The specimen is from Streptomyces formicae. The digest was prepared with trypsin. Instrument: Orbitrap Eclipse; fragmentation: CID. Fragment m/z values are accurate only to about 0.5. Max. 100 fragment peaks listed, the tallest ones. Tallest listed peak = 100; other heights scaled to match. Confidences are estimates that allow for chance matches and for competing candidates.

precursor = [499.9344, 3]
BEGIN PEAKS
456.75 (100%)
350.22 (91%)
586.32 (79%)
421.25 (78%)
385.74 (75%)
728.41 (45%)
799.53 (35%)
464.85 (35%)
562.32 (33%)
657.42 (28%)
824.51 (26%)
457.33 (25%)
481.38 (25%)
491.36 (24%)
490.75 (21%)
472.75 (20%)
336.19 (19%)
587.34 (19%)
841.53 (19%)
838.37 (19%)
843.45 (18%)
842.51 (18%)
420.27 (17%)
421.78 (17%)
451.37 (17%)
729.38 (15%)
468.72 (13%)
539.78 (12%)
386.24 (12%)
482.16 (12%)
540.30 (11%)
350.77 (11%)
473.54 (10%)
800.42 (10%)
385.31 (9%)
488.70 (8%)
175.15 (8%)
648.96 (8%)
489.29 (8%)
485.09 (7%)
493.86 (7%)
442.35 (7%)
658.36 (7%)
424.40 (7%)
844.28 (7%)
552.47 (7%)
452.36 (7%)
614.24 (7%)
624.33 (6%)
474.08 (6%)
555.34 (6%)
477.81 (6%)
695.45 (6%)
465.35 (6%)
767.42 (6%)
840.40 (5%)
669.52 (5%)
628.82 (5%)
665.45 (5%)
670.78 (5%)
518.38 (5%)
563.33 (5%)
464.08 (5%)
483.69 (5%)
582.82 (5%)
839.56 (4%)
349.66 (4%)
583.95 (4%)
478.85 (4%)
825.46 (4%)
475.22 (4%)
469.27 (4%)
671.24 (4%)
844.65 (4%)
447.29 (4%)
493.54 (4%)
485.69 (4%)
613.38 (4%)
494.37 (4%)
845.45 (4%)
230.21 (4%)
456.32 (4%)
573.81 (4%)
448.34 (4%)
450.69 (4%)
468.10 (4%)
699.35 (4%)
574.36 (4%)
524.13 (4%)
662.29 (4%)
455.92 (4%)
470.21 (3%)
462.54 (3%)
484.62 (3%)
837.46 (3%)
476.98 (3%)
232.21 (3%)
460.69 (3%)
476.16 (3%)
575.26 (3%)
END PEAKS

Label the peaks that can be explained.
175.15 y1, 232.21 y2, 489.29 y4, 586.32 y5, 657.42 y6, 728.41 y7, 799.53 y8, 468.72 y9++, 539.78 y11++, 420.27 b1, 491.36 b2, 562.32 b3, 699.35 b4, 350.22 b4++, 385.74 b5++, 841.53 b6, 421.25 b6++, 456.75 b7++, 563.33 b3 isotope, 587.34 y5 isotope, 658.36 y6 isotope, 729.38 y7 isotope, 800.42 y8 isotope

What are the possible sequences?
1) [TMTpro]-DAAHAAAPAWGR, 99%

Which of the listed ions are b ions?
b1, b2, b3, b4, b5, b6 and b7.